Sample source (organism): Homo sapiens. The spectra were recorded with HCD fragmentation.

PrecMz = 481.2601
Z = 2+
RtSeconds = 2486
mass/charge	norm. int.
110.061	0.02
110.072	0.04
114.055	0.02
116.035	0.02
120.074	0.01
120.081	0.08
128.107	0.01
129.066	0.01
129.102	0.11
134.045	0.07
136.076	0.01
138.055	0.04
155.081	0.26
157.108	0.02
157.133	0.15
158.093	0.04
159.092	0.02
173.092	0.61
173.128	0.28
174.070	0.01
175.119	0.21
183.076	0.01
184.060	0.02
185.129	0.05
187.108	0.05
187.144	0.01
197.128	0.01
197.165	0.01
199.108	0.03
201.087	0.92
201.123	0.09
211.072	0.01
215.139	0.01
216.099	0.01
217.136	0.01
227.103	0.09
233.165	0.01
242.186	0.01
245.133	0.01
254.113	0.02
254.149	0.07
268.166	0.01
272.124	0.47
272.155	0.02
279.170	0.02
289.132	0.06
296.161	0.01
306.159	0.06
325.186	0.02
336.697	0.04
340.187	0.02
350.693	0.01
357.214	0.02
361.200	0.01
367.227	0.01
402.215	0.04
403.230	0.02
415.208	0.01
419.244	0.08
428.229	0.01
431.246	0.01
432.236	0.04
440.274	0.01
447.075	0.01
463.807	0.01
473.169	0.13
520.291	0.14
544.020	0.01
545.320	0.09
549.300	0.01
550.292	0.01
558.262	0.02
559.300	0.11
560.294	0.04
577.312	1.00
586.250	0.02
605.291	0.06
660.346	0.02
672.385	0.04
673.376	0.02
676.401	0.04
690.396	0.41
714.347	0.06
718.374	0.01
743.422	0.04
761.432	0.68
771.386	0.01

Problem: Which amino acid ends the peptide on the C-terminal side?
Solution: That is arginine (R).

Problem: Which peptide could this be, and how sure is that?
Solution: AEALGTLMR - almost certain, 99%

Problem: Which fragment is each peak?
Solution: y1-H2O 157.108 | internal-AL-CO 157.133 | y1-NH3 158.093 | a2 173.092 | y1 175.119 | b2-H2O 183.076 | internal-AL 185.129 | internal-TL-CO 187.144 | internal-TL-H2O 197.128 | b2 201.087 | internal-TL 215.139 | internal-LM-CO 217.136 | internal-LM 245.133 | b3-H2O 254.113 | b3 272.124 | y2-NH3 289.132 | y2 306.159 | y6-H2O²⁺ 336.697 | y3-NH3 402.215 | y3 419.244 | y4 520.291 | y5-H2O 559.300 | y5 577.312 | y6-H2O 672.385 | y6-NH3 673.376 | y6 690.396 | y7-H2O 743.422 | y7 761.432

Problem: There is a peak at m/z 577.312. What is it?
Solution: At m/z 577.312: y5, corresponding to the last 5 residues (GTLMR), charge 1+.